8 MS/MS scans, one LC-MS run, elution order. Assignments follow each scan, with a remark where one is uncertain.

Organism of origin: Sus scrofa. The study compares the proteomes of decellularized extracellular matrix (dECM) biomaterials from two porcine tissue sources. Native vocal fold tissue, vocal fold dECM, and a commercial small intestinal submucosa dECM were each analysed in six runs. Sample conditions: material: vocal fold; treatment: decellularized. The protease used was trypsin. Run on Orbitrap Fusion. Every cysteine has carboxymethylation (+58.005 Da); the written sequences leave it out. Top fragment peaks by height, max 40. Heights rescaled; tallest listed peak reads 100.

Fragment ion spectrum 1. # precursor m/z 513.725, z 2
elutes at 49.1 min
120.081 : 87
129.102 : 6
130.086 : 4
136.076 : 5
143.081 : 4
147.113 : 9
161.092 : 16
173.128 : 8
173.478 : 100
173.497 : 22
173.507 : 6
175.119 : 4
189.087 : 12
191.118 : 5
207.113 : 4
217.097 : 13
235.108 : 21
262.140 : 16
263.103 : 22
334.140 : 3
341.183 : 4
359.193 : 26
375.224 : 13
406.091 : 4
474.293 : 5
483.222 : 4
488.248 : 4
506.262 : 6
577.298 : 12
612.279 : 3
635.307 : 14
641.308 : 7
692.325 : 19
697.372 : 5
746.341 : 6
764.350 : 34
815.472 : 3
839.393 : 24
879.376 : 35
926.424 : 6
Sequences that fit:
1. FDECVLDK: 0.99
Interpreted peaks: 120.081 (immonium F); 129.102 (y1-H2O); 130.086 (y1-NH3); 147.113 (y1); 235.108 (a2); 262.140 (y2); 263.103 (b2); 375.224 (y3); 406.091 (internal-DEC); 474.293 (y4); 635.307 (y5); 746.341 (y6-H2O); 764.350 (y6); 879.376 (y7)
Probably mixed in: TSFDAFPDK, charge 2, m/z 514.24; its peaks: 189.087 (b2); 359.193 (y3); 506.262 (y4); 577.298 (y5); 692.325 (y6); 839.393 (y7); 926.424 (y8)

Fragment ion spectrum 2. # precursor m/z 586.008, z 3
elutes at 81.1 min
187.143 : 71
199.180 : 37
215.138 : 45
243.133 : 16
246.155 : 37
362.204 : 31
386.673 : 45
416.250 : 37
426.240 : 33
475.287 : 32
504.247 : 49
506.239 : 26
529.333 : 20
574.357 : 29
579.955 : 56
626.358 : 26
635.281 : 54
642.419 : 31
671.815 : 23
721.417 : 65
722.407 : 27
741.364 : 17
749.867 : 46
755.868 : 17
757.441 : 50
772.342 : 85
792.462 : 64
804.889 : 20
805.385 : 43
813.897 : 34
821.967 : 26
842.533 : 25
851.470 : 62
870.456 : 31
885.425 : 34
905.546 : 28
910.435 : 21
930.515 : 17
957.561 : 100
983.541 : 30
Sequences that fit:
1. LEQRVPQIAFVITGGK: 0.99
Interpreted peaks: 215.138 (a2); 243.133 (b2); 362.204 (y4); 426.240 (b7++); 475.287 (y5); 574.357 (y6); 626.358 (b5); 721.417 (y7); 757.441 (y14++); 792.462 (y8); 821.967 (y15++); 851.470 (b7); 905.546 (y9)
Probably mixed in: KQELEEILHEMEAR, charge 3, m/z 585.63; its peaks: 246.155 (y2); 506.239 (y4); 635.281 (y5); 772.342 (y6); 870.456 (b7); 885.425 (y7); 983.541 (b8)

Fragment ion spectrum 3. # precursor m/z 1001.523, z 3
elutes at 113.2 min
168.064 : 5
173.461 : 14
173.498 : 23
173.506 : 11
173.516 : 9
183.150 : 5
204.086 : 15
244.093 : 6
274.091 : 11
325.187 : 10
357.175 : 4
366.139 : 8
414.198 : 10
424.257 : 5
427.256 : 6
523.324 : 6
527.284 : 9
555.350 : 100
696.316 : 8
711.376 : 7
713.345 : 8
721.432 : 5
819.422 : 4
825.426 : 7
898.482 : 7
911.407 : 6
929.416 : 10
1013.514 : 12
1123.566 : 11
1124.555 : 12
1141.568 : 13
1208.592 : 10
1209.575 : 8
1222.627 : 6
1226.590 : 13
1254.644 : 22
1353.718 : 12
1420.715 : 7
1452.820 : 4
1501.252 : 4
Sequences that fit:
1. AVNEIGESEPSLPLNVVIQDDEVPPTIK: 0.90
Interpreted peaks: 244.093 (internal-NE); 325.187 (internal-PLN); 357.175 (internal-NEI); 414.198 (b4); 424.257 (internal-PLNV); 523.324 (internal-PLNVV); 527.284 (b5); 555.350 (y5); 696.316 (b7-NH3); 713.345 (b7); 898.482 (y8); 911.407 (b9-H2O); 929.416 (b9); 1013.514 (y9); 1123.566 (y10-H2O); 1124.555 (y10-NH3); 1141.568 (y10); 1208.592 (b12-H2O); 1209.575 (b12-NH3); 1226.590 (b12); 1254.644 (y11); 1353.718 (y12); 1452.820 (y13)

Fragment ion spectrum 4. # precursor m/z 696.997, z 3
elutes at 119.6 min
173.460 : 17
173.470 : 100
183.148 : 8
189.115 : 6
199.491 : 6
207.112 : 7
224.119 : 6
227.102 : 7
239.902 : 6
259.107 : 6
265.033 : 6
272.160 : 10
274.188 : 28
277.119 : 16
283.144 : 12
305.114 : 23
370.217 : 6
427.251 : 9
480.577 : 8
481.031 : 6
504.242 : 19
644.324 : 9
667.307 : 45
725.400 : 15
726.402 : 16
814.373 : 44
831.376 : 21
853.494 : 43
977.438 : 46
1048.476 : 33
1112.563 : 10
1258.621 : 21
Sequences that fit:
1. SAILDSDEPLAYFYDDVR: 0.90
Interpreted peaks: 227.102 (internal-EP); 272.160 (b3); 274.188 (y2); 504.242 (y4); 667.307 (y5); 814.373 (y6); 831.376 (b8); 977.438 (y7); 1048.476 (y8); 1112.563 (b11); 1258.621 (y10)

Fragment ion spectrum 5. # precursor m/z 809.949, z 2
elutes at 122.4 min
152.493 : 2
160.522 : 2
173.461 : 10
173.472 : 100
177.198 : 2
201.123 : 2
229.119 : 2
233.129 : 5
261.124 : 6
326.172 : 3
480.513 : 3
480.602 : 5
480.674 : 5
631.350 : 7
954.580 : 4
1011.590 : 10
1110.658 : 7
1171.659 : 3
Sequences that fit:
1. FTPYVGPIIPCILK: 0.90
Interpreted peaks: 631.350 (y5); 954.580 (y8); 1011.590 (y9); 1110.658 (y10)

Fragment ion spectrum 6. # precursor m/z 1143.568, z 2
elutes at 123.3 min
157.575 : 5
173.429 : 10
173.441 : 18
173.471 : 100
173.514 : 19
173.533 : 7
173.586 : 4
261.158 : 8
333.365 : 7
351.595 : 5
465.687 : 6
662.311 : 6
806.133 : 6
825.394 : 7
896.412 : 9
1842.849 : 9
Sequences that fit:
1. FLAITTDCLQLLAYGNQESK: 0.30
2. FLAITTDCLQILAYGNQESK: 0.30
I/L variants: identical fragment masses.
Interpreted peaks (best match): 261.158 (b2); 662.311 (y6); 896.412 (y8)

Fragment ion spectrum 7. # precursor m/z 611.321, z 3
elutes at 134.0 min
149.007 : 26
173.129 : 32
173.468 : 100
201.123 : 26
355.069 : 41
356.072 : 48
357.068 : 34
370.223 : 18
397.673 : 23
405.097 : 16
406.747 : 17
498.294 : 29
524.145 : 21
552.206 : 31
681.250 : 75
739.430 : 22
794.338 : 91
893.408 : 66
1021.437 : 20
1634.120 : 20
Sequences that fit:
1. VTPSTVLLQVLEDTCR: 0.90
Interpreted peaks: 173.129 (a2); 201.123 (b2); 397.673 (y6++); 498.294 (internal-PSTVL); 552.206 (y4); 681.250 (y5); 794.338 (y6); 893.408 (y7)

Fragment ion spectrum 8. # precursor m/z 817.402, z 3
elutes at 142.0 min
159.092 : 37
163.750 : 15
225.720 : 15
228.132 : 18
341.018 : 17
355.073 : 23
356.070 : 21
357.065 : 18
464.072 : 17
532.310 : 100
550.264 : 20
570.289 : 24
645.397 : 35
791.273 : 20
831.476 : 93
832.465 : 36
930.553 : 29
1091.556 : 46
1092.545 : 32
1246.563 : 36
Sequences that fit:
1. AAEGGLASPEFSELCVWLGSQIK: 0.90
Interpreted peaks: 159.092 (immonium W); 532.310 (y5); 570.289 (b7); 645.397 (y6); 831.476 (y7); 930.553 (y8); 1091.556 (y9); 1246.563 (b13)